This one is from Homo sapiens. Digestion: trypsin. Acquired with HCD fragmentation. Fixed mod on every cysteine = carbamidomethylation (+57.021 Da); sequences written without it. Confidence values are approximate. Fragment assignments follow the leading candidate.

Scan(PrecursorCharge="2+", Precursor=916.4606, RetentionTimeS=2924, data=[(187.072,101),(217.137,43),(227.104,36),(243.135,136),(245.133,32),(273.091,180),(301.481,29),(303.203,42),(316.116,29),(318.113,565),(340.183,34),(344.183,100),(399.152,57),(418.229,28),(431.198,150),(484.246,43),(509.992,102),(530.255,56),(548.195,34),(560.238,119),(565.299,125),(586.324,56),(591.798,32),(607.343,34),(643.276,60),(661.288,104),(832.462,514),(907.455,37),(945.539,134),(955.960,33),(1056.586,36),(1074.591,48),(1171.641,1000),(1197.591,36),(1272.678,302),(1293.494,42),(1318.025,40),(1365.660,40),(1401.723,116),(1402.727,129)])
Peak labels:
187.072,b2
217.137,ML-28 internal
227.104,PE internal
243.135,LE internal
245.133,ML internal
303.203,y3
318.113,b3
344.183,LET internal
418.229,y4
431.198,b4
560.238,b5
565.299,y5
586.324,y11(2+)
607.343,PELPAV internal
643.276,b6-18
661.288,b6
832.462,y8
907.455,precursor-18(2+)
945.539,y9
1056.586,y10-18
1074.591,y10
1171.641,y11
1272.678,y12
1401.723,y13
1402.727,y13+i
Match: N[+0.9840]AMLETPELPAVFDGVK (0.99)
Calculated mass: 1830.9074 Da | Explained intensity: 84% | Taxon: Homo sapiens